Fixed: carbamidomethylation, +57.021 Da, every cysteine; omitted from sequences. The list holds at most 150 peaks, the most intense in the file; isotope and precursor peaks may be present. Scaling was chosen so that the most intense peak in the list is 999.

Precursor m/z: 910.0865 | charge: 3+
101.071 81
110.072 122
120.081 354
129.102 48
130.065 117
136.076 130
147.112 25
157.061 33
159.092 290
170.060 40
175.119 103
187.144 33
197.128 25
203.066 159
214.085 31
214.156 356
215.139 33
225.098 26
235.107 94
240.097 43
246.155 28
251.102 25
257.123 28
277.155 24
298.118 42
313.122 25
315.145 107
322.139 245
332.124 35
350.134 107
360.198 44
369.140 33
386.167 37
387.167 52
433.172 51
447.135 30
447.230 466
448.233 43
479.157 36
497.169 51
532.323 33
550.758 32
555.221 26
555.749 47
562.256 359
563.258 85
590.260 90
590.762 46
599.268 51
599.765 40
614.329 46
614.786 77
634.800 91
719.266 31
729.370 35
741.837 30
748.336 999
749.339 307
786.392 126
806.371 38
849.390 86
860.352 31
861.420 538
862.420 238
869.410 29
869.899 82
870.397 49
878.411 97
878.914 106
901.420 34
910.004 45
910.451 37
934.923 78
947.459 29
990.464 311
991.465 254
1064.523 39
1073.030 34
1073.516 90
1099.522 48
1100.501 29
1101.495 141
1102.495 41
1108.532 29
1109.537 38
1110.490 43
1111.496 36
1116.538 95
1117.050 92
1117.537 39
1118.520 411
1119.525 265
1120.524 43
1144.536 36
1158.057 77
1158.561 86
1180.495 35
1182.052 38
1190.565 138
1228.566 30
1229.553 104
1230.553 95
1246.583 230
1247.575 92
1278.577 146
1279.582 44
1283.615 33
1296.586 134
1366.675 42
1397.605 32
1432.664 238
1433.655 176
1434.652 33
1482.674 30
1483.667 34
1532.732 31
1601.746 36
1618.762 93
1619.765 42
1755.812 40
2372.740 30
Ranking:
- SN(+0.98)FM(+15.99)SYLIHSVWQQEIWDSNAR	very strong
Molecular formula: C122H174N32O38S | Calculated monoisotopic mass: 2727.2388 Da | Error: -0.4 ppm | Bond coverage: 19 of 21 | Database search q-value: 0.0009
Interpreted peaks:
mz,ion
748.336,y6
861.420,y7
447.230,y4
1118.520,y9
562.256,y5
120.081,immonium F
990.464,y8
749.339,y6 M+1
159.092,immonium W
1119.525,y9 M+1
991.465,y8 M+1
322.139,a3
862.420,y7 M+1
1432.664,y11
1246.583,y10
1433.655,y11 M+1
203.066,b2
1278.577,b11-H2O
1101.495,y9-NH3
1296.586,b11
136.076,immonium Y
110.072,immonium H
315.145,internal WQ
350.134,b3
878.914,y14 2+ M+1
1229.553,y10-NH3
175.119,y1
878.411,y14 2+
1116.538,y18 2+
1230.553,y10-NH3 M+1
1618.762,y13
590.260,b10-H2O 2+
563.258,y5 M+1
869.899,b14 2+
101.071,immonium Q
614.786,y10-H2O 2+
599.268,b10 2+
433.172,b4-CH4SO
497.169,b4
870.397,b14 2+ M+1
555.749,b9 2+
590.762,b10-H2O 2+ M+1
1279.582,b11-H2O M+1
360.198,y3
1110.490,b9
1120.524,y9 M+2
448.233,y4 M+1
1619.765,y13 M+1
1102.495,y9-NH3 M+1
599.765,b10 2+ M+1
1755.812,y14
1064.523,y17-NH3 2+
386.167,internal QQE
479.157,b4-H2O
1111.496,b9 M+1
1601.746,y13-NH3
1180.495,b10-NH3
332.124,b3-H2O
1073.030,y17 2+
1483.667,b12 M+1
1434.652,y11 M+2
550.758,y9-H2O 2+
860.352,b7
741.837,b12 2+
1482.674,b12
1228.566,y10-H2O
1100.501,y9-H2O
869.410,y14-H2O 2+
257.123,internal QQ
246.155,y2
225.098,internal HS
251.102,internal SY
277.155,internal YL

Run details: Sample details: organism: microbial mat metagenome (Epsilon- and Gammaproteobacteria); material: filamentous microbial biofilm; setting: shallow-water marine gas vent, about 3 m depth; extract: total protein, Laemmli buffer and urea, in-gel trypsin digest; method: label-free nanoLC-MS/MS, C18, Q Exactive HF, data-dependent acquisition. Enzyme used for proteolysis: trypsin.